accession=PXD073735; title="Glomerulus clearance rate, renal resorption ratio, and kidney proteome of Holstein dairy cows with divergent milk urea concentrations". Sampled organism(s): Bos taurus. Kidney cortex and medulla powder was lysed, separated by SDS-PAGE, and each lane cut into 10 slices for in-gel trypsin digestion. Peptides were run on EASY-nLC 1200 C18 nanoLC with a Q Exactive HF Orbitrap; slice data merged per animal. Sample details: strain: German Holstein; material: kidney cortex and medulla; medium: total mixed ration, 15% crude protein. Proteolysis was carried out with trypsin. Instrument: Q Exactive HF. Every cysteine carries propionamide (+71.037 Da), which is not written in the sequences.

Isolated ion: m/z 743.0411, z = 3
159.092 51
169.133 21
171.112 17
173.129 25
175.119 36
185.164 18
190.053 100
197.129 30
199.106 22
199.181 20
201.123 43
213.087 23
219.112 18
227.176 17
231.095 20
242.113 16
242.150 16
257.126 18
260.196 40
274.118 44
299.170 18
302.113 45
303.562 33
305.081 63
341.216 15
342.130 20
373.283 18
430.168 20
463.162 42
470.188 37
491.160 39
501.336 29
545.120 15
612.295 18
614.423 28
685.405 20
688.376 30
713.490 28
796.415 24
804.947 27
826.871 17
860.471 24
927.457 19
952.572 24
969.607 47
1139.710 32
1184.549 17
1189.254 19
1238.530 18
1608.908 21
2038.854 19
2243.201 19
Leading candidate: (ac)-M(ox)DWQPDEQGLQQVLQLLK (confidence 99%)
Modifications: acetylation on the N-terminus and oxidation on M1
Molecular formula: C98H155N25O32S
Mass error: +1.1 ppm
Cleavages seen: 11 of 17
Taxon: Bos taurus
Neutral mass: 2226.101 Da
Fragment assignments: b(1) (190.053) | b(2) (305.081) | immonium W (159.092) | y(8) (969.607) | internal DW (302.113) | internal DW-CO (274.118) | a(3) (463.162) | y(2) (260.196) | b(3) (491.160) | internal QPDE (470.188) | y(10) (1139.710) | y(4) (501.336) | y(6) (713.490) | y(5) (614.423) | y(14)++ (804.947) | y(8)-NH3 (952.572) | y(15)-NH3++ (860.471) | internal PD (213.087) | y(14) (1608.908) | internal LL-CO (199.181) | internal PDE (342.130) | internal DWQ (430.168) | y(3) (373.283) | internal QGL (299.170) | internal QQ (257.126) | internal GL (171.112) | internal LL (227.176) | internal LQ (242.150) | internal QVL (341.216)